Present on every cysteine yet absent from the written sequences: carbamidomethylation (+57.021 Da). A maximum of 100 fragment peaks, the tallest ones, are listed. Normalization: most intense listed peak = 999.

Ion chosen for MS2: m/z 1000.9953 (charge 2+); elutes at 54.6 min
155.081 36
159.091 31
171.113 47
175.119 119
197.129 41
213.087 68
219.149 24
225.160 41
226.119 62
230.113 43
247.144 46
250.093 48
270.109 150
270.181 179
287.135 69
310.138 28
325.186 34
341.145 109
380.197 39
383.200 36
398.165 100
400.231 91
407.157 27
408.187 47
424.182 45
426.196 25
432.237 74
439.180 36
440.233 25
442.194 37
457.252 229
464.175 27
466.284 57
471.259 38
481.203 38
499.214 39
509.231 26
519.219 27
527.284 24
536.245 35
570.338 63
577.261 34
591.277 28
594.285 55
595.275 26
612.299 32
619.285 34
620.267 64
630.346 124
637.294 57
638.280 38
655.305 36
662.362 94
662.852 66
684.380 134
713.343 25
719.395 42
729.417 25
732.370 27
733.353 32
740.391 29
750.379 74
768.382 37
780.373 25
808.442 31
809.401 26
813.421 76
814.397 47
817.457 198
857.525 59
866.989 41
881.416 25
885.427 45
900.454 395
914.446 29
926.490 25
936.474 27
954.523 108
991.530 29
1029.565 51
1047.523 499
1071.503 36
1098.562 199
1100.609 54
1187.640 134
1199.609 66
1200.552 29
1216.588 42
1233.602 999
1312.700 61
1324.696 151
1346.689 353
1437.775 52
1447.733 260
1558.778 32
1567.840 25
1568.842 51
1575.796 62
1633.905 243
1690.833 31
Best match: GVGPDQTIWFSENLGPQR (99%)
Mods: none; Calculated mass: 1999.9752 Da; Share of listed intensity explained: 55%; Backbone bonds with an ion: 13 of 17; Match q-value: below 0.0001; Protein's organism: Frankia alni
Explained peaks:
internal GP 155.081
imm(W) 159.091
y1 175.119
internal PD 213.087
internal PQ 226.119
internal QT 230.113
internal GPD 270.109
internal PDQ 341.145
y3-NH3 383.200
internal GPDQ 398.165
y3 400.231
b5-H2O 408.187
b5 426.196
internal PDQT 442.194
y4 457.252
b6-H2O 536.245
y5 570.338
b7-H2O 637.294
b7-NH3 638.280
b7 655.305
y6 684.380
a8 740.391
b8-H2O 750.379
b8 768.382
y7 813.421
y15-H2O++ 885.427
y8 900.454
y9 1047.523
y10 1233.602
y11 1346.689
y12 1447.733
y13-NH3 1558.778
y13 1575.796
y14 1690.833
Likely co-fragmented peptide: GLVVPVIHSAGDLNLTGLAR (2+, m/z 1001.57): b2 171.113, b3 270.181, y8 857.525, y10 1029.565, y11 1100.609, y12 1187.640, y13 1324.696, y14 1437.775, y16 1633.905

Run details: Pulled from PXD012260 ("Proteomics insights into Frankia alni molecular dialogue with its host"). The sample was prepared from Frankia alni ACN14a. Conditions of this sample: strain: ACN14a. Digestion of the proteins employed trypsin. MS instrument: Q Exactive.